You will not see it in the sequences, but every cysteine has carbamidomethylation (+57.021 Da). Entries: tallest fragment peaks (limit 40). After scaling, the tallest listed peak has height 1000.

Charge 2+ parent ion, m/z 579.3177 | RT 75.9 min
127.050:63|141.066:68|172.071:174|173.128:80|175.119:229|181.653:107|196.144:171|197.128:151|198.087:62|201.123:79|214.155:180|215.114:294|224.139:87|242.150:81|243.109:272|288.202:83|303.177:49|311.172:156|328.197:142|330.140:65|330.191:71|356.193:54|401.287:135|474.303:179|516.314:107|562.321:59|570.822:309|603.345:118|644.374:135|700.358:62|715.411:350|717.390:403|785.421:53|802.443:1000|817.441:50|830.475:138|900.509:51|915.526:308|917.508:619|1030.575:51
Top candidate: GGGALSAQDLLR
Match confidence: 0.99
Other possibilities: none
Chemical formula: C48H84N16O17 | Calculated monoisotopic mass: 1156.6200 Da | From protein: Trehalose monomycolate exporter MmpL3 (mmpL3, P9WJV5) | Residues: 928-939 | Order not shown by the fragments: none
Labelled peaks:
- b3, 172.07
- int LS-CO, 173.13
- y1, 175.12
- int LS, 201.12
- a4, 215.11
- b4, 243.11
- y2, 288.20
- a5, 328.20
- b5, 356.19
- y3, 401.29
- y4, 516.31
- y5, 644.37
- y6, 715.41
- y7-NH3, 785.42
- y7, 802.44
- y8, 915.53
Further peaks fit a co-eluting peptide: QLSLNESVLR (2+, m/z 579.83): b2 242.15, y4 474.30, y5 603.35, y6 717.39, y7 830.48, y8 917.51

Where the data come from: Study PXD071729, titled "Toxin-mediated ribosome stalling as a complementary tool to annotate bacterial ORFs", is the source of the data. The sample was taken from Mycobacterium tuberculosis H37Rv. The protease here was trypsin. Instrument = Orbitrap Eclipse.